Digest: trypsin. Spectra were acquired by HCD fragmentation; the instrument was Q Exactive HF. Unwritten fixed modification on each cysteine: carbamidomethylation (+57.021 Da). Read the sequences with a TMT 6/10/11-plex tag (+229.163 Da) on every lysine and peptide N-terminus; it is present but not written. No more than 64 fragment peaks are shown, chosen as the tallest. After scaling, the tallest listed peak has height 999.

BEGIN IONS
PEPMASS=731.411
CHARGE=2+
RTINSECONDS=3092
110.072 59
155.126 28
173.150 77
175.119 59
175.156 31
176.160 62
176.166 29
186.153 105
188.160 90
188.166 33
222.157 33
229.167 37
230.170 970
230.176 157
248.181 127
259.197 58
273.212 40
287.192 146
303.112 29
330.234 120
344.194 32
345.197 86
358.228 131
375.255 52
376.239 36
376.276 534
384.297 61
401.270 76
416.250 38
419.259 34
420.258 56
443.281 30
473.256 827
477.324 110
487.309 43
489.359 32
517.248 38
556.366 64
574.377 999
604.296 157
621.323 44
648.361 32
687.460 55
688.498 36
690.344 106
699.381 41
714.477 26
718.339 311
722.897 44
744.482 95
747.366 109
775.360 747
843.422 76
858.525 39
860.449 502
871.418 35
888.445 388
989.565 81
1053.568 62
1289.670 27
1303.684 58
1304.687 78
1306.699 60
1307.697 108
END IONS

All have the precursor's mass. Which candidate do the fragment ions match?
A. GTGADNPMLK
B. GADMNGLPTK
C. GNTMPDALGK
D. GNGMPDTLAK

The answer is B, GADMNGLPTK. Matched ions (b and y): 4 for A, 14 for B, 2 for C and 2 for D.

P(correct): 0.99
Matched peaks:
  376.28 y1
  477.32 y2
  574.38 y3
  687.46 y4
  744.48 y5
  858.53 y6
  989.57 y7
  287.19 b1
  358.23 b2
  473.26 b3
  604.30 b4
  718.34 b5
  775.36 b6
  888.45 b7
  556.37 y3-H2O
  871.42 b7-NH3
  259.20 a1
  330.23 a2
  690.34 a5
  747.37 a6
  860.45 a7
  722.90 parent-NH3++
  303.11 internal MNG
  230.17 whole tag